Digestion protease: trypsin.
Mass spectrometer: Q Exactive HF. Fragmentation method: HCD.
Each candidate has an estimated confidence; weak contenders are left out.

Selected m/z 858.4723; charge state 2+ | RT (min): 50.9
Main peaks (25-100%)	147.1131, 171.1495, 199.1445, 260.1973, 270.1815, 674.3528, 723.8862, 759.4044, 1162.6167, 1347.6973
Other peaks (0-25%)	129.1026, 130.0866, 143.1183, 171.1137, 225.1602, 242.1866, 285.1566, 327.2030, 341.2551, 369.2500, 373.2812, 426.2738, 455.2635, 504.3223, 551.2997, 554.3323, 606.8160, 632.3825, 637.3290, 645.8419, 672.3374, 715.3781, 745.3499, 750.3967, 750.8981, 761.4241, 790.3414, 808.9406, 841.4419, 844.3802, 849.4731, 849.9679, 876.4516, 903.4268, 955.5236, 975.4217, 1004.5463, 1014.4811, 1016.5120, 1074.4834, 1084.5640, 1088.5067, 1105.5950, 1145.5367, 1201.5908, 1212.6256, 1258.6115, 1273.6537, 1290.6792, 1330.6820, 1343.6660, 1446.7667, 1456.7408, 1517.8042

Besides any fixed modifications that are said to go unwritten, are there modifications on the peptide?
No modifications to list.

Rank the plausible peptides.
VVAVGQGTKDEQMILK, firm

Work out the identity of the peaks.
b3 = 270.1815, b2 = 199.1445, y14²⁺ = 759.4044, y12 = 1347.6973, y2 = 260.1973, a2 = 171.1495, y13²⁺ = 723.8862, y10 = 1162.6167, y12²⁺ = 674.3528, y1 = 147.1131, y1-H2O = 129.1026, y7 = 876.4516, y6 = 761.4241, prec-NH3²⁺ = 849.9679, b12²⁺ = 606.8160, a4 = 341.2551, y3 = 373.2812, b4 = 369.2500, b13 = 1343.6660, y1-NH3 = 130.0866, y14 = 1517.8042, b12 = 1212.6256, y15²⁺ = 808.9406, b13²⁺ = 672.3374, y8 = 1004.5463, y13 = 1446.7667, internal VAVG = 327.2030, prec-H2O²⁺ = 849.4731, internal VA-CO = 143.1183, y9 = 1105.5950, b14 = 1456.7408, y11-NH3 = 1273.6537, y4 = 504.3223, y5 = 632.3825, internal VA = 171.1137, b11 = 1084.5640, b10 = 955.5236, a3 = 242.1866, y12-NH3 = 1330.6820, y11-NH3²⁺ = 637.3290, b6 = 554.3323, y14-NH3²⁺ = 750.8981, y11 = 1290.6792, y13-NH3²⁺ = 715.3781, internal VGQ = 285.1566, b5 = 426.2738, y11²⁺ = 645.8419, y14-H2O²⁺ = 750.3967

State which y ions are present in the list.
y1, y2, y3, y4, y5, y6, y7, y8, y9, y10, y11, y12, y13, y14 and y15.

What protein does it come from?
Co-chaperonin GroES (groS, D8DZI5), residues 39 to 54.